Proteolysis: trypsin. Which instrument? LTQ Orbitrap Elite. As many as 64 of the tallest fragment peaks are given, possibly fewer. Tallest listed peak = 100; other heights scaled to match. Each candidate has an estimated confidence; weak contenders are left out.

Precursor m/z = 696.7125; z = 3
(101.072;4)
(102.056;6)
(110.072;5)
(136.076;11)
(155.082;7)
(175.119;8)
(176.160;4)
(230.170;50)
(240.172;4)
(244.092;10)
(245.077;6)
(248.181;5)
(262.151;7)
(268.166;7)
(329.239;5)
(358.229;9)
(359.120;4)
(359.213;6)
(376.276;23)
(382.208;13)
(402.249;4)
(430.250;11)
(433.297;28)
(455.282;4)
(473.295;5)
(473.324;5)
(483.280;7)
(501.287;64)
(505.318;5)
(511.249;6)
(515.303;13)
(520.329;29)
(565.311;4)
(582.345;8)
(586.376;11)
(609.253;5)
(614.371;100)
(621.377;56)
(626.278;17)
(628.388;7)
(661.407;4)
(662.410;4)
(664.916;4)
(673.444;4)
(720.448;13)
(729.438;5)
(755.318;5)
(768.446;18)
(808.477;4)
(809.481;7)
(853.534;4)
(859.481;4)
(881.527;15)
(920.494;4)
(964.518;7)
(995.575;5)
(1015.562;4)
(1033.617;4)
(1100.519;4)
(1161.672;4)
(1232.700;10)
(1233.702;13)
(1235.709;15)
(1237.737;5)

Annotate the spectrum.
| m/z | ion |
|---|---|
| 376.276 | y1 +K(+229.16) |
| 433.297 | y2 +G |
| 520.329 | y3 +S |
| 621.377 | y4 +T |
| 720.448 | y5 +V |
| 964.518 | y7 +DE |
| 359.213 | b1 +(+229.16)-E |
| 430.250 | b2 +A |
| 501.287 | b3 +A |
| 614.371 | b4 +I |
| 768.446 | b6 +PG |
| 881.527 | b7 +L |
| 995.575 | b8 +N |
| 483.280 | b3-H2O |
| 473.295 | a3 |
| 586.376 | a4 |
| 853.534 | a7 |
| 155.082 | int(PG) |
| 244.092 | int(NE) |
| 245.077 | int(ED) |
| 268.166 | int(IPG) |
| 359.120 | int(NED) |
| 382.208 | int(PGLN) |
| 511.249 | int(PGLNE) |
| 626.278 | int(PGLNED) |
| 102.056 | Imm-E |
| 230.170 | tag ion |

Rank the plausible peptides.
#1 (+229.16)-EAAIPGLNEDEVTSGK(+229.16) (almost certain)

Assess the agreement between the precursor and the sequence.
The calculated value is m/z 696.7123, and the resulting error is +0.2 ppm.

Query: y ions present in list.
y1, y2, y3, y4, y5 and y7.

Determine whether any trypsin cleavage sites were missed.
No missed sites.

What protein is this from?
Nuclear autoantigenic sperm protein (Nasp, Q66HD3), residues 214 to 229.